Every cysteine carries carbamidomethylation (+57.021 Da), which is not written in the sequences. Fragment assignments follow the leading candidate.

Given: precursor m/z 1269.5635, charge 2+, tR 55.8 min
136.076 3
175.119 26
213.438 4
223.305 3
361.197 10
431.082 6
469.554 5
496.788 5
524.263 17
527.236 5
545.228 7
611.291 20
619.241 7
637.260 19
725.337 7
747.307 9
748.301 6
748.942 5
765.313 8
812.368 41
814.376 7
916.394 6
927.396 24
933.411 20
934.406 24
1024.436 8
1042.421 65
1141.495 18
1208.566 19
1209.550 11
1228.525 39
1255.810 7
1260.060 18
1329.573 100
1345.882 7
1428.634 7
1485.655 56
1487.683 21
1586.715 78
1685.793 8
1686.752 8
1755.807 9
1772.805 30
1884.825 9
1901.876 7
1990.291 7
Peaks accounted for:
  1329.573 y11
  1586.715 y14
  1042.421 y8
  1485.655 y13
  812.368 y6
  1228.525 y10
  1772.805 y16
  175.119 y1
  927.396 y7
  934.406 b10-NH3
  933.411 b10-H2O
  611.291 y4
  1208.566 b13
  637.260 b7
  1260.060 precursor-H2O++
  1141.495 y9
  524.263 y3
  361.197 y2
  1755.807 y16-NH3
  747.307 b8-H2O
  765.313 b8
  1685.793 y15
  619.241 b7-H2O
  1428.634 y12
  725.337 y5
  748.301 b8-NH3
  136.076 imm(Y)
Candidate peptides:
1) YGSGSGQQSVTGVTSVDDSNSYWR with an M+1 precursor	90%
Modified residues: none
Molecular formula: C106H157N31O42
Bond coverage: 17 of 23
Species: Homo sapiens

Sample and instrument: The material is from Homo sapiens. The proteins underwent trypsin digestion. For these spectra the fragmentation method was HCD.